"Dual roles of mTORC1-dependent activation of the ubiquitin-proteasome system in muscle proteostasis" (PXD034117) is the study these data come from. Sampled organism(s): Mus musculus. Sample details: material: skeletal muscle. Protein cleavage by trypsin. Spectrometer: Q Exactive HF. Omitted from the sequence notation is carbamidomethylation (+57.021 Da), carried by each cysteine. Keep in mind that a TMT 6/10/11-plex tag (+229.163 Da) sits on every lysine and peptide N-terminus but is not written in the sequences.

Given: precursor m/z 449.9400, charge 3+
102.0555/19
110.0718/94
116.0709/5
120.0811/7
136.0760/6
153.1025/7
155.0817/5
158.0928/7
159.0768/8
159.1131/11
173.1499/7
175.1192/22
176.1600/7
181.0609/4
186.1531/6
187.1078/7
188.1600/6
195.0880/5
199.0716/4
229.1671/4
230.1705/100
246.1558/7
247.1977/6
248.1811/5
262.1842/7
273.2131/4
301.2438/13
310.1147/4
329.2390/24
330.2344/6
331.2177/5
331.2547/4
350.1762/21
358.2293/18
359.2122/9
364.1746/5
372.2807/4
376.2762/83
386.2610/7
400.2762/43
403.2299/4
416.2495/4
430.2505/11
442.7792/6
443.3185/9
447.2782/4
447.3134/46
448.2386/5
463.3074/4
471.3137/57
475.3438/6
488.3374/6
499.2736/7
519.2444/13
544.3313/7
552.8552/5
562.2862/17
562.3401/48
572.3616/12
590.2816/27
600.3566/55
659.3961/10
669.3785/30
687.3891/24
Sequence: VAAESVDAK
ID confidence: strong, 90%
Also possible: none close
Modifications: only the fixed ones; Calculated monoisotopic mass: 1346.7811 Da; Backbone bonds with an ion: 8 of 8; Measured neutral mass: 1346.798 Da
Marked peaks:
376.28,y1
447.31,y2
562.34,y3
329.24,b1
400.28,b2
471.31,b3
600.36,b4
687.39,b5
544.33,y3-H2O
669.38,b5-H2O
301.24,a1
372.28,a2
443.32,a3
572.36,a4
659.40,a5
159.11,int(SV-CO)
187.11,int(SV)
102.06,immonium E
230.17,whole tag